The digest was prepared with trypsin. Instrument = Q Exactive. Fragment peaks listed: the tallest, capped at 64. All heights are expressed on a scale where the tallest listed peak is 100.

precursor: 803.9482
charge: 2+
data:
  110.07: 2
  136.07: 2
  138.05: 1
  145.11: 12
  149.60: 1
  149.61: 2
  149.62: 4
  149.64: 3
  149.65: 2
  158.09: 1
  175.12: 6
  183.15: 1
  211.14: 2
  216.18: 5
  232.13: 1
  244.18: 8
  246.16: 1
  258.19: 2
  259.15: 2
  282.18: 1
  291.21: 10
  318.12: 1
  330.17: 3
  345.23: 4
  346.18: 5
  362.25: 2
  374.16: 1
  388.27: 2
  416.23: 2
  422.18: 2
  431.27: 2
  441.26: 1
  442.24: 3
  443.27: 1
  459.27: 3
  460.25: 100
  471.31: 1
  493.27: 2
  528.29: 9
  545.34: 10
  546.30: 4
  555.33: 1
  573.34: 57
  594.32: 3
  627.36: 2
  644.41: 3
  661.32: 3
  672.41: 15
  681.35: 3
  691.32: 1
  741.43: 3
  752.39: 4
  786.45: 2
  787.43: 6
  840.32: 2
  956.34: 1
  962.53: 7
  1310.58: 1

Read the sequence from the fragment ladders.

Precursor m/z 803.9482 at 2+ works out to 1605.882 Da neutral mass.

y ions read from the C-terminal end; the starting point is water plus a proton (19.018):
y1 291.21: +272.19 = K(+144.10)
y3 493.27: +202.06 = a gap, perhaps A + M, or D + S
y4 594.32: +101.05 = T
y5 681.35: +87.03 = S
y6 752.39: +71.04 = A
y8 962.53: +210.14 = a gap, perhaps L/I + P
Delta (MH+ - last y): 644.36 = an unassigned stretch

b series, read from the N-terminus, starting from a proton (1.007):
b1 259.15: +258.14 = N with the terminal +144.10
b2 346.18: +87.03 = S
b3 459.27: +113.09 = L/I
b4 546.30: +87.03 = S

Given the precursor mass, the b ion at 546.30 and the y ion at 962.53 break bonds that are 99.07 apart: V

These singly charged ions give only part of the sequence: (+144.10)-NSLSV[gap 210.14]AST[gap 202.06]K(+144.10). L is written for L/I.

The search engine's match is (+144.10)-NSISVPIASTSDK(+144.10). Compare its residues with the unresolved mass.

210.14: PI, 210.137 by calculation
202.06: SD, 202.059 by calculation
Whole peptide: calculated 1605.882 Da, measured 1605.882.

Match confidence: 99%
Ions assigned: 145.11 cleaved tag | 259.15 b1 | 291.21 y1 | 346.18 b2 | 431.27 a3 | 441.26 b3-H2O | 442.24 b3-NH3 | 459.27 b3 | 493.27 y3 | 528.29 b4-H2O | 546.30 b4 | 594.32 y4 | 627.36 b5-H2O | 681.35 y5 | 752.39 y6 | 962.53 y8